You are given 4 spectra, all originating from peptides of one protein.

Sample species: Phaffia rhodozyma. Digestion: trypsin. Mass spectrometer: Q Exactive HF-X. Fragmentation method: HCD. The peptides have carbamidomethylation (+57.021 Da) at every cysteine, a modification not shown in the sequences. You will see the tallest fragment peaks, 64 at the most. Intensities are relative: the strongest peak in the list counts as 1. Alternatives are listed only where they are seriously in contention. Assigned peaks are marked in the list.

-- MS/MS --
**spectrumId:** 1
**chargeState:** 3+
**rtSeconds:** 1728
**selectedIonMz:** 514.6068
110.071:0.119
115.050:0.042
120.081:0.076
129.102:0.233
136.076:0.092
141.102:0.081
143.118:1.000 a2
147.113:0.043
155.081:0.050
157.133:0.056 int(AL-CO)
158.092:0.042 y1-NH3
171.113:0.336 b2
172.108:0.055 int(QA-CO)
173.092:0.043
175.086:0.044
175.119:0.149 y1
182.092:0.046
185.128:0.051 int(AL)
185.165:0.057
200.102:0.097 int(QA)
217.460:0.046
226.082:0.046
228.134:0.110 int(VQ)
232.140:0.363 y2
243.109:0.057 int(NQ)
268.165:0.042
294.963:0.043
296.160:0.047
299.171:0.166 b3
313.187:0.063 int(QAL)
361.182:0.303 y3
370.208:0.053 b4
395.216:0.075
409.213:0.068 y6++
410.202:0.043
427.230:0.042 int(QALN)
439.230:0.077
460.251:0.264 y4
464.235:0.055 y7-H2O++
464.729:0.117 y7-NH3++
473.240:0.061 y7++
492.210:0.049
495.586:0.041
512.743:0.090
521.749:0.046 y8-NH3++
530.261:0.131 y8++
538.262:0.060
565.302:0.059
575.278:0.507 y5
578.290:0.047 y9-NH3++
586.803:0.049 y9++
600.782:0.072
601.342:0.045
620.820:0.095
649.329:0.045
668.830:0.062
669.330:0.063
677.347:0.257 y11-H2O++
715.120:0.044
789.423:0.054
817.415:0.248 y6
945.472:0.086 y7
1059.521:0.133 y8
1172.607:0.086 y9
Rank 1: AVQALNQK(+114.04)DVEGR
Estimated confidence: confident

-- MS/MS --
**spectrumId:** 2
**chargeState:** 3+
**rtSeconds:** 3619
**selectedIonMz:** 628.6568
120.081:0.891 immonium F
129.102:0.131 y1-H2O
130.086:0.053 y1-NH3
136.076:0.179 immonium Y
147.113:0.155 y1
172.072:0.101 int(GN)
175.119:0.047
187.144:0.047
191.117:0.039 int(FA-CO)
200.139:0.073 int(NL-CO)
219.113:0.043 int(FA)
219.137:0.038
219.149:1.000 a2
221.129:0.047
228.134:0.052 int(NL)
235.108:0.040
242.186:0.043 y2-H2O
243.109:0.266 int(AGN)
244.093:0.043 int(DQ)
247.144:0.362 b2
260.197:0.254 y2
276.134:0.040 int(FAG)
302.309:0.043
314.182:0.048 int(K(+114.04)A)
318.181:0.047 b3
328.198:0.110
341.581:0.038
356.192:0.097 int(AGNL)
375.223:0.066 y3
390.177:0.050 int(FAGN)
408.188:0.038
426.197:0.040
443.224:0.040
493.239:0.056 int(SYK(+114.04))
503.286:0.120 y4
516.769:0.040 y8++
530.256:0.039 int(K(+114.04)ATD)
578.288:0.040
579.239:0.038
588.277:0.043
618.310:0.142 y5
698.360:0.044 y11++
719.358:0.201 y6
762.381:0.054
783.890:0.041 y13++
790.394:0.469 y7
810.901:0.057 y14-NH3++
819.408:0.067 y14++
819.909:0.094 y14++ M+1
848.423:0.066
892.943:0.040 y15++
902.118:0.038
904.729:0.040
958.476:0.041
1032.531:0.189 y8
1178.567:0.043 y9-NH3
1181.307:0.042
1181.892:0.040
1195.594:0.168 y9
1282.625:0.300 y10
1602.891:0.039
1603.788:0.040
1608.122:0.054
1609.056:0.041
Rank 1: VFAGNLSYK(+114.04)ATDQDLK
Estimated confidence: confident

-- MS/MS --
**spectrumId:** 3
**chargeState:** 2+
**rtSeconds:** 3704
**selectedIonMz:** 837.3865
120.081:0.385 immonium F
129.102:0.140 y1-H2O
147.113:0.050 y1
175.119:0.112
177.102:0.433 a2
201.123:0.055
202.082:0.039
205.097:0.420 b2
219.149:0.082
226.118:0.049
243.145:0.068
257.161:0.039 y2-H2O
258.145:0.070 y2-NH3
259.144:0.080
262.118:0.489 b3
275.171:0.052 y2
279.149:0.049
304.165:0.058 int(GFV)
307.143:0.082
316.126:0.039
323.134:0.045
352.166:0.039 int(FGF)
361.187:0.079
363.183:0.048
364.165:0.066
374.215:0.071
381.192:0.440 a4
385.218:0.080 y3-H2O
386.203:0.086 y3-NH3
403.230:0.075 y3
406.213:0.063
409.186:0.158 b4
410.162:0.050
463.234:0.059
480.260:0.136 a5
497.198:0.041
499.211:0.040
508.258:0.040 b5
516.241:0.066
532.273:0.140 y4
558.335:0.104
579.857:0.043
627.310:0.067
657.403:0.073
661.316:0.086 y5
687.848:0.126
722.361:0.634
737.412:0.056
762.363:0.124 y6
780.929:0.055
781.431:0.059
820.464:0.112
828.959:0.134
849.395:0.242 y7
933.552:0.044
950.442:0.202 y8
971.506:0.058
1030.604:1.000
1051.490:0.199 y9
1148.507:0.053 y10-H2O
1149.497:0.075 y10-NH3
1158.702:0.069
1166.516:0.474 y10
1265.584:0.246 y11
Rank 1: GFGFVDTTSTEEQQK
Estimated confidence: confident

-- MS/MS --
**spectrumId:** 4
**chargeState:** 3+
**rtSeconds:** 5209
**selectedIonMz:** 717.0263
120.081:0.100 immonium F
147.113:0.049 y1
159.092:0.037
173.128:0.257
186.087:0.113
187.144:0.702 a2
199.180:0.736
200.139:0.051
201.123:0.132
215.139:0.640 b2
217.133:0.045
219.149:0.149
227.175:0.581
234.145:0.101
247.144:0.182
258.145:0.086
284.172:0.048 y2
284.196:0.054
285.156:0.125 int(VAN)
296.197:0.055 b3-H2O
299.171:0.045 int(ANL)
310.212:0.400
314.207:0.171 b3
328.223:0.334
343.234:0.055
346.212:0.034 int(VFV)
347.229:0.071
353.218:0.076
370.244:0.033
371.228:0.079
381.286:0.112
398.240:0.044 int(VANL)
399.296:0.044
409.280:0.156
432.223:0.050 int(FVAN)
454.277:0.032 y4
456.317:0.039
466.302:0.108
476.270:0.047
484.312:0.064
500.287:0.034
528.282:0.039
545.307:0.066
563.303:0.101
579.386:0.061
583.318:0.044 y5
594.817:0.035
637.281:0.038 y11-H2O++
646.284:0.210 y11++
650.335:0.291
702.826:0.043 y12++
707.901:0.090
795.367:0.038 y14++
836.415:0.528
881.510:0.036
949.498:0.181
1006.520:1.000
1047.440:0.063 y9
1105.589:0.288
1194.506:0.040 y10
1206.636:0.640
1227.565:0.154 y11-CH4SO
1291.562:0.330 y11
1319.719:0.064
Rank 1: TLVFVANLPFSM(+15.99)DDEGLHK
Estimated confidence: confident
Probable second peptide in the scan: ILTVGLWSSELSK (2+, m/z 716.91): 227.18 is b2, 234.15 is y2, 328.22 is b3, 347.23 is y3, 476.27 is y4, 484.31 is b5, 563.30 is y5, 650.34 is y6, 836.42 is y7, 949.50 is y8, 1006.52 is y9, 1105.59 is y10, 1206.64 is y11, 1319.72 is y12

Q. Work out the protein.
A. FOG: RRM domain (A0A0F7SM49).

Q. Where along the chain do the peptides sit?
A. VFAGNLSYKATDQDLK (37-52), AVQALNQKDVEGR (91-103), TLVFVANLPFSMDDEGLHK (240-258), GFGFVDTTSTEEQQK (284-298).

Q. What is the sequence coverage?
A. They cover 63 of 341 residues (18%).